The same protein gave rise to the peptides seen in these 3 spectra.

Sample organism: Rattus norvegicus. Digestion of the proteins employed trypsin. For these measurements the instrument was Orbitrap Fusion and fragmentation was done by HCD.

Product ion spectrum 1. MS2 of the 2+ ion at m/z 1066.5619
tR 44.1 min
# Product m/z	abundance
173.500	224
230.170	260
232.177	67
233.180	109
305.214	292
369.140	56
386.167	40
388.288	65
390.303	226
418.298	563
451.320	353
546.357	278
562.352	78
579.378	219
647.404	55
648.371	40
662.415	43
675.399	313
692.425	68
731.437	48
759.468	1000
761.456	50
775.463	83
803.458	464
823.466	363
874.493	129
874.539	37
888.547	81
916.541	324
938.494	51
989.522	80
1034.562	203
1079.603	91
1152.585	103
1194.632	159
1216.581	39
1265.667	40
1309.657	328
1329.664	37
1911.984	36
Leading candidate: [+304.2071]-LQEQIYDDPM[+15.9949]QK[+304.2071]
ID confidence: very high, 99%
Ion assignments: y4-CH4SO = 759.468 | b1 = 418.298 | b4 = 803.458 | y4 = 823.466 | y1 = 451.320 | b8 = 1309.657 | b5 = 916.541 | b3 = 675.399 | whole tag = 305.214 | b2 = 546.357 | a1 = 390.303 | y2 = 579.378 | precursor-CH4SO²⁺ = 1034.562 | b7 = 1194.632 | y5-CH4SO = 874.493 | y7-CH4SO = 1152.585 | b6 = 1079.603 | a4 = 775.463 | a5 = 888.547 | y6-CH4SO = 989.522 | y2-NH3 = 562.352 | a3 = 647.404 | y5 = 938.494 | y3-CH4SO = 662.415 | int(QEQ) = 386.167 | y8-CH4SO = 1265.667 | y7 = 1216.581 | y8 = 1329.664

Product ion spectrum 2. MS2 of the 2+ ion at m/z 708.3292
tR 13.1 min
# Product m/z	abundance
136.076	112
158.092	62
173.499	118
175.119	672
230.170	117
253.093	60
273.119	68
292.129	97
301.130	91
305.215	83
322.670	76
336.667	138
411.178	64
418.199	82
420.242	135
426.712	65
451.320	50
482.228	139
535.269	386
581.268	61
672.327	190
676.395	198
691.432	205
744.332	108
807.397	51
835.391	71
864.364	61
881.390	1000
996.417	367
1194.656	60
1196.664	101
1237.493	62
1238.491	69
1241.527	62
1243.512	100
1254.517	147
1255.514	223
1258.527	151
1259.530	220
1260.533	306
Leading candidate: [+304.2071]-DDHYQYDR
ID confidence: very high, 99%
Ion assignments: y6 = 881.390 | y1 = 175.119 | b2 = 535.269 | y7 = 996.417 | b3 = 672.327 | b5²⁺ = 482.228 | b1 = 420.242 | imm(Y) = 136.076 | y5 = 744.332 | int(YQ) = 292.129 | int(HY) = 301.130 | whole tag = 305.215 | b4²⁺ = 418.199 | b4 = 835.391 | y2-NH3 = 273.119 | y1-NH3 = 158.092 | y6-NH3 = 864.364 | y4 = 581.268 | int(DH) = 253.093 | a4 = 807.397

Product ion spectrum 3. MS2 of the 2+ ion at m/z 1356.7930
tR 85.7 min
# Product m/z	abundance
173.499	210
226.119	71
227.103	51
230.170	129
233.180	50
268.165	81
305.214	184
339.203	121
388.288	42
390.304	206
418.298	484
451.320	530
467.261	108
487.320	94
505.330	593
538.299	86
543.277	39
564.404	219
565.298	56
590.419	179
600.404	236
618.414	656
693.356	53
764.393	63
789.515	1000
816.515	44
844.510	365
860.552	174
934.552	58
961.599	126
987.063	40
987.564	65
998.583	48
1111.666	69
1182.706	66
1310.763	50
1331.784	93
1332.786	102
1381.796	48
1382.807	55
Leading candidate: [+304.2071]-ISLPEPGLAQAPSSVTAPQIK[+304.2071]
ID confidence: very high, 99%
Ion assignments: y4 = 789.515 | b3 = 618.414 | b2 = 505.330 | y1 = 451.320 | b1 = 418.298 | b5 = 844.510 | b3-H2O = 600.404 | y2 = 564.404 | a1 = 390.304 | whole tag = 305.214 | a3 = 590.419 | y5 = 860.552 | y6 = 961.599 | int(PQI) = 339.203 | int(PGLAQ) = 467.261 | y10 isotope = 1332.786 | b2-H2O = 487.320 | y10 = 1331.784 | int(PGLAQA) = 538.299 | int(PGL) = 268.165 | int(PQ) = 226.119 | b8 = 1111.666 | b9 = 1182.706 | int(PEPGLA) = 565.298 | b11 isotope = 1382.807 | int(PE) = 227.103 | b10 = 1310.763 | b11 = 1381.796 | b7 = 998.583 | a5 = 816.515 | int(PSSVTA) = 543.277

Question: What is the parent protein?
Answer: Protein piccolo (Pclo, Q9JKS6).